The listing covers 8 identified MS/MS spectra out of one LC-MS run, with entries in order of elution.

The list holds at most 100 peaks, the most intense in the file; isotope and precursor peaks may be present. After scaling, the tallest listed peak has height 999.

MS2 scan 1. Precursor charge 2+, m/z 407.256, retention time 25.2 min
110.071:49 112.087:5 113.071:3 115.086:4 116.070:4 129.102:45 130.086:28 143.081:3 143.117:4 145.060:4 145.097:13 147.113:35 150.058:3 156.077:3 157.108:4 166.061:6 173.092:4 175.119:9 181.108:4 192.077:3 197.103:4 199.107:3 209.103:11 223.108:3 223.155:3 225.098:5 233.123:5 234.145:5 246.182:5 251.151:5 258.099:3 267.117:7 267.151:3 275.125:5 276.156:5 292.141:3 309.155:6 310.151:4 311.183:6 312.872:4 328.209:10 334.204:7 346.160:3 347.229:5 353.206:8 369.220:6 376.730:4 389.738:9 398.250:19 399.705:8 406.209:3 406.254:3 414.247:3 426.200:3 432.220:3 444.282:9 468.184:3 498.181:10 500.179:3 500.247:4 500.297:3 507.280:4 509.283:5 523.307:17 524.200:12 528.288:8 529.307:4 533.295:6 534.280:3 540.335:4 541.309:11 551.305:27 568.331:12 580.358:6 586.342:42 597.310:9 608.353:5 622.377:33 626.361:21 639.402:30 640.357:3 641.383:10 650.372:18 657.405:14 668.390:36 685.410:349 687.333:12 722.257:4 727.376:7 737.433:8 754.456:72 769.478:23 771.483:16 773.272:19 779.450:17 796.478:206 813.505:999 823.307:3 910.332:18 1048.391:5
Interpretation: RGRPTVK
Match confidence: probable
Monoisotopic mass: 812.4981 Da
Intensity explained: 50%
Order not fixed by the main ion series: G2-R3
Fragment matches: 112.087 = imm. R-NH3, 129.102 = y1-H2O, 130.086 = y1-NH3, 147.113 = y1, 197.103 = b2-NH3, 234.145 = b4(2+), 246.182 = y2, 276.156 = b5-NH3(2+), 334.204 = b6(2+), 347.229 = y3, 353.206 = b3-NH3, 398.250 = parent-H2O(2+), 444.282 = y4, 540.335 = a5, 551.305 = b5-NH3, 568.331 = b5, 639.402 = y6-H2O, 650.372 = b6-NH3, 657.405 = y6, 813.505 = parent

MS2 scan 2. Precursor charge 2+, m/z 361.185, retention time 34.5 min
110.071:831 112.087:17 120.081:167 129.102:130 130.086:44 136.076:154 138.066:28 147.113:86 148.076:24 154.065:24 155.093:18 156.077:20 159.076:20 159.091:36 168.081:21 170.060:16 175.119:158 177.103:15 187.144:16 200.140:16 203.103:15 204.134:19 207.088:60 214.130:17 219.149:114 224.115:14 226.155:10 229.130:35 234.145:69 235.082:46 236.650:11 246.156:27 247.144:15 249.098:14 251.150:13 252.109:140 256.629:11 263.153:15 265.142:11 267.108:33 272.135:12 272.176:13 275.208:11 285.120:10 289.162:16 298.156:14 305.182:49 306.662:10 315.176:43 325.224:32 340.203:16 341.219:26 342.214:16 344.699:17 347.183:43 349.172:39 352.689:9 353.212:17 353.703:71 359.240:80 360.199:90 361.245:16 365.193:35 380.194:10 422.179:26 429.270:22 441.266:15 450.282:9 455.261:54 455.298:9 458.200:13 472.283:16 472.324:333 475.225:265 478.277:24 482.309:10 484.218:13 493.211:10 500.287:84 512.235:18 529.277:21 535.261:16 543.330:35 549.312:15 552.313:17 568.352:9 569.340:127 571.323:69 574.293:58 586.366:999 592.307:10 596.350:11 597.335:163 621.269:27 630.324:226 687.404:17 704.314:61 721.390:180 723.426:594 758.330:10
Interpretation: FVDAGGR
Match confidence: probable
Monoisotopic mass: 720.3555 Da
Intensity explained: 13%
Order not fixed by the main ion series: D3-A4
Fragment matches: 112.087 = imm. R-NH3, 120.081 = imm. F, 175.119 = y1, 214.130 = y2-H2O, 219.149 = a2, 247.144 = b2, 272.135 = y3-NH3, 289.162 = y3, 458.200 = y5-NH3, 475.225 = y5, 574.293 = y6

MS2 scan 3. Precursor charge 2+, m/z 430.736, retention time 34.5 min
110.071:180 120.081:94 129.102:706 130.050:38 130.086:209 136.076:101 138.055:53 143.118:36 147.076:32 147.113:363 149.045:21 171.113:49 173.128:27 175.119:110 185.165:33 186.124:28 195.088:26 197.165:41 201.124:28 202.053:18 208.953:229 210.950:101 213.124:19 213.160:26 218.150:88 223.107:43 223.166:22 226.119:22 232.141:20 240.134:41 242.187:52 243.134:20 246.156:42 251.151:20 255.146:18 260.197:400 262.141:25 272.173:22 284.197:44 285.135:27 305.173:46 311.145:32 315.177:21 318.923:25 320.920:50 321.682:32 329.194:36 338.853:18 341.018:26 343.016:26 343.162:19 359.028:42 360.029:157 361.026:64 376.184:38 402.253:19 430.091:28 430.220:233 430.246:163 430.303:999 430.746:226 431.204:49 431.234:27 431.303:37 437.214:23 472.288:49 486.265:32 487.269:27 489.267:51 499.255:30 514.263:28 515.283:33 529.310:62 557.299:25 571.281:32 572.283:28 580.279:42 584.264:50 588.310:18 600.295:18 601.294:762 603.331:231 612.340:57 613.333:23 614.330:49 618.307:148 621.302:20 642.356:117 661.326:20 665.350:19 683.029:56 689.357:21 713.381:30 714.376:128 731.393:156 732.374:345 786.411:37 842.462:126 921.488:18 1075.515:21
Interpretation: KEMTVPR
Match confidence: probable
Monoisotopic mass: 859.4586 Da
Intensity explained: 9%
Order not fixed by the main ion series: T4-V5
Fragment matches: 175.119 = y1, 240.134 = b2-H2O, 255.146 = y2-NH3, 272.173 = y2, 472.288 = y4, 603.331 = y5, 732.374 = y6

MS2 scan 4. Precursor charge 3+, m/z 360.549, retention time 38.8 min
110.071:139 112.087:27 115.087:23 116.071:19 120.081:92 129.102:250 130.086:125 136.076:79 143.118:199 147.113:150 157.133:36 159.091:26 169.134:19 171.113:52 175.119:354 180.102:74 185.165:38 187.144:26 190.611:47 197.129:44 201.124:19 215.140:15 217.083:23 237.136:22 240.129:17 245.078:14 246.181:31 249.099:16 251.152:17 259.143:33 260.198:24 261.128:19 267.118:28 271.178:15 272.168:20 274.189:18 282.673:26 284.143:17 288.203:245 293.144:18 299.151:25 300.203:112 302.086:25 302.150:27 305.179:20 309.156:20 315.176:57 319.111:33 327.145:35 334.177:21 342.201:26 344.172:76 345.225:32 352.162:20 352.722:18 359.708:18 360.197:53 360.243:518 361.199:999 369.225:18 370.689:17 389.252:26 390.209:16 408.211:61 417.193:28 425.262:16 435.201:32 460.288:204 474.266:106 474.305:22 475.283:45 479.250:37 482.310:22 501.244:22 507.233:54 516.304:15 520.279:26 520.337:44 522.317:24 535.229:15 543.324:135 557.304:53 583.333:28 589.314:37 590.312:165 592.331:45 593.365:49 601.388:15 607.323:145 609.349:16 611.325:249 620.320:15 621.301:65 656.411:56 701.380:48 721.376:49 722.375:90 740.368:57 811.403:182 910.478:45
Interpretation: RGGHAIELVK
Match confidence: probable
Monoisotopic mass: 1078.6247 Da
Intensity explained: 14%
Order not fixed by the main ion series: R1-H4
Fragment matches: 110.071 = imm. H, 112.087 = imm. R-NH3, 129.102 = y1-H2O, 130.086 = y1-NH3, 147.113 = y1, 240.129 = b5(2+), 246.181 = y2, 408.211 = b4, 479.250 = b5, 592.331 = b6, 601.388 = y5, 721.376 = b7

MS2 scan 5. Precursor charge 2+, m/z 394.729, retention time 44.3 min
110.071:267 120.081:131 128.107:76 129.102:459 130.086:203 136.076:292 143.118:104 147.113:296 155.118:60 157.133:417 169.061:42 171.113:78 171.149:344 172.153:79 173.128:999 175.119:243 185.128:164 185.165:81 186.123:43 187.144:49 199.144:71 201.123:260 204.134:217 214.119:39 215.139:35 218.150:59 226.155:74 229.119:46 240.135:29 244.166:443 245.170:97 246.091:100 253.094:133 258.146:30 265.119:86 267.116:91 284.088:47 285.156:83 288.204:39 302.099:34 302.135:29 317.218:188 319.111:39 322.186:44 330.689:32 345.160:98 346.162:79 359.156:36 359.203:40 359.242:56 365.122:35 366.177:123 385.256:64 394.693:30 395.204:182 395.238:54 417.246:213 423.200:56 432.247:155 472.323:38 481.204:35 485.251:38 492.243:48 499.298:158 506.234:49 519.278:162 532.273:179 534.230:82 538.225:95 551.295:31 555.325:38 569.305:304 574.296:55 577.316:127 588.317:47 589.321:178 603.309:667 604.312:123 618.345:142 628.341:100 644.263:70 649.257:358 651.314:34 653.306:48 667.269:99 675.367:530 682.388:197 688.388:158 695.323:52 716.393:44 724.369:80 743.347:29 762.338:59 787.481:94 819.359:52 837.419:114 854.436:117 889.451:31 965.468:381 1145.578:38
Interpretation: LGVSDVAK
Match confidence: confident
Monoisotopic mass: 787.4440 Da
Intensity explained: 20%
Order not fixed by the main ion series: none
Fragment matches: 129.102 = y1-H2O, 130.086 = y1-NH3, 143.118 = a2, 147.113 = y1, 171.113 = b2, 201.123 = y2-NH3, 218.150 = y2, 317.218 = y3, 432.247 = y4, 519.278 = y5, 618.345 = y6, 675.367 = y7

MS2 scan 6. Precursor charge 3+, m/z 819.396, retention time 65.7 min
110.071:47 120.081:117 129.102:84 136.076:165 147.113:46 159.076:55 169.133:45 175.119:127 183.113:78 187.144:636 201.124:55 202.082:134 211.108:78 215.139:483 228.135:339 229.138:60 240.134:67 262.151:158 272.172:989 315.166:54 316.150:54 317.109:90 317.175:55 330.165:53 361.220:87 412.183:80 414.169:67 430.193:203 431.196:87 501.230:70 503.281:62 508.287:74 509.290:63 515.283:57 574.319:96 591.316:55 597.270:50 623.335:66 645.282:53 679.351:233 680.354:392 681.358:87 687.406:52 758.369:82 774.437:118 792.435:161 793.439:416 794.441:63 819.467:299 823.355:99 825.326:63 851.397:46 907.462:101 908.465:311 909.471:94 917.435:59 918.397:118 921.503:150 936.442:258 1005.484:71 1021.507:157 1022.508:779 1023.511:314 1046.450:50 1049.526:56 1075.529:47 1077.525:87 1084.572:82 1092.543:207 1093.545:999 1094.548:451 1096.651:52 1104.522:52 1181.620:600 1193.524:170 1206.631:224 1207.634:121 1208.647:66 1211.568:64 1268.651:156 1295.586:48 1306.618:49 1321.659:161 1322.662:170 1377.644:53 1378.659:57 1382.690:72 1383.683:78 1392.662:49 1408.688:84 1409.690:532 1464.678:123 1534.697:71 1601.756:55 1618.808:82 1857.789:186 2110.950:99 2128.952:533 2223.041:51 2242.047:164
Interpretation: TILPVDSEHSAIFQC[Carbamidomethyl]LEEDPR
Match confidence: confident
Monoisotopic mass: 2455.1689 Da
Intensity explained: 26%
Order not fixed by the main ion series: T1-I2, P4-E8, E17-D19
Fragment matches: 110.071 = imm. H, 120.081 = imm. F, 175.119 = y1, 187.144 = a2, 215.139 = b2, 272.172 = y2, 597.270 = y9(2+), 623.335 = b12-H2O(2+), 645.282 = y5, 758.369 = y6, 918.397 = y7, 1046.450 = y8, 1193.524 = y9, 1306.618 = y10, 1377.644 = y11, 1378.659 = y11 iso1, 1464.678 = y12, 1601.756 = y13, 2110.950 = y18-H2O, 2128.952 = y18, 2242.047 = y19
Probable second peptide in the scan: LNSDLANDLGNFVSR, charge 2, m/z 817.91; its peaks: 228.135 = b2, 262.151 = y2, 315.166 = b3, 361.220 = y3, 430.193 = b4, 508.287 = y4, 679.351 = y6, 792.435 = y7, 907.462 = y8, 1021.507 = y9, 1092.543 = y10

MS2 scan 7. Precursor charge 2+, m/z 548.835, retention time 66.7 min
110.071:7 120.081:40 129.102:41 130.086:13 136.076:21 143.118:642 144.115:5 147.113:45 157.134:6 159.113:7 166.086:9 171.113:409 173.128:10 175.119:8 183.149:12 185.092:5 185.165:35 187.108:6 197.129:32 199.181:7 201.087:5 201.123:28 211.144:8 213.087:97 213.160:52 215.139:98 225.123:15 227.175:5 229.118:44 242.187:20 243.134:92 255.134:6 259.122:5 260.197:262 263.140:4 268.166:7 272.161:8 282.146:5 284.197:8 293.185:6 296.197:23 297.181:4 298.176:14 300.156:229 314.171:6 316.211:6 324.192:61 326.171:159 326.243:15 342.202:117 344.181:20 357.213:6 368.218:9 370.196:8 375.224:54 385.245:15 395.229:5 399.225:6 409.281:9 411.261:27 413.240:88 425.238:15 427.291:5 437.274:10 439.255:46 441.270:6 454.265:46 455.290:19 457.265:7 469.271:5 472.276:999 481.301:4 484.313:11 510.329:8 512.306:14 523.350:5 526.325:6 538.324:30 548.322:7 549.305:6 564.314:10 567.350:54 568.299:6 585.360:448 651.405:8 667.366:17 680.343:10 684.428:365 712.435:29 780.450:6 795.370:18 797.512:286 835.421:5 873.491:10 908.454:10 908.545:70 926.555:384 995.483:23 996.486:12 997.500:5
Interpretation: AVELVLPDLK
Match confidence: confident
Monoisotopic mass: 1095.6540 Da
Intensity explained: 90%
Order not fixed by the main ion series: A1-V2
Fragment matches: 129.102 = y1-H2O, 130.086 = y1-NH3, 143.118 = a2, 147.113 = y1, 171.113 = b2, 183.149 = int(LP-CO), 185.092 = int(PD-CO), 185.165 = int(LV-CO), 201.123 = int(VE-CO), 211.144 = int(LP), 213.087 = int(PD), 213.160 = int(LV), 215.139 = int(EL-CO), 225.123 = int(EL-H2O), 229.118 = int(VE), 242.187 = y2-H2O, 243.134 = int(EL), 260.197 = y2, 272.161 = a3, 282.146 = b3-H2O, 293.185 = y5(2+), 300.156 = b3, 324.192 = int(VEL-H2O), 326.171 = int(LPD), 326.243 = int(LVL), 342.202 = int(VEL), 357.213 = y3-H2O, 375.224 = y3, 385.245 = a4, 395.229 = b4-H2O, 413.240 = b4, 425.238 = int(VLPD), 439.255 = int(LPDL), 441.270 = int(VELV), 454.265 = y4-H2O, 455.290 = int(ELVL), 472.276 = y4, 484.313 = a5, 512.306 = b5, 567.350 = y5-H2O, 585.360 = y5, 684.428 = y6, 797.512 = y7, 908.545 = y8-H2O, 926.555 = y8

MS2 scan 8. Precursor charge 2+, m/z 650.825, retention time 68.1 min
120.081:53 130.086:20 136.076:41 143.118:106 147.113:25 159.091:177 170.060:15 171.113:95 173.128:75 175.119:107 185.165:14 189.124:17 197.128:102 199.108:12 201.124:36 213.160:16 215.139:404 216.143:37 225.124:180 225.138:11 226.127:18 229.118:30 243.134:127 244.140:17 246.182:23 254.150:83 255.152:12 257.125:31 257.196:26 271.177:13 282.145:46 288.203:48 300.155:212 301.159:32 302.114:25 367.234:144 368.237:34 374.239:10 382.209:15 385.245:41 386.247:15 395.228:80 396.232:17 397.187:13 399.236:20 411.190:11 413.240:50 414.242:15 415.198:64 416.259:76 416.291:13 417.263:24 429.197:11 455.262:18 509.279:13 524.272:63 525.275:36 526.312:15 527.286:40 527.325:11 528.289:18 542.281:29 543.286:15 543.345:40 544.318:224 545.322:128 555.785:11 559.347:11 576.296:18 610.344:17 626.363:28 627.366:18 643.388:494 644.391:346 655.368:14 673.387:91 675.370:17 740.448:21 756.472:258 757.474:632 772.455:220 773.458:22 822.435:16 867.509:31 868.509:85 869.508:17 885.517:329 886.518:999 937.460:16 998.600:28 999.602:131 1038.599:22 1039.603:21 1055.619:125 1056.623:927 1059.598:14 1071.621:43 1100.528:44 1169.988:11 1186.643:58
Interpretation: SIYDFVSDLNK
Match confidence: probable
Monoisotopic mass: 1299.6347 Da
Intensity explained: 4%
Order not fixed by the main ion series: S1-I2, S7-D8, L9-N10
Fragment matches: 120.081 = imm. F, 130.086 = y1-NH3, 136.076 = imm. Y, 147.113 = y1, 173.128 = a2, 201.124 = b2, 374.239 = y3, 576.296 = y5, 675.370 = y6, 822.435 = y7, 937.460 = y8, 1100.528 = y9
Probable second peptide in the scan: ELGLEIVQQLR, charge 2, m/z 649.38; its peaks: 175.119 = y1, 243.134 = b2, 288.203 = y2, 300.155 = b3, 413.240 = b4, 416.259 = y3, 542.281 = b5, 544.318 = y4, 643.388 = y5, 655.368 = b6, 756.472 = y6, 885.517 = y7, 998.600 = y8, 1055.619 = y9

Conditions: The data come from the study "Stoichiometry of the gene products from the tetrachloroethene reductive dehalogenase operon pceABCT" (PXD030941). Protease: trypsin. Which instrument? Orbitrap Exploris 480.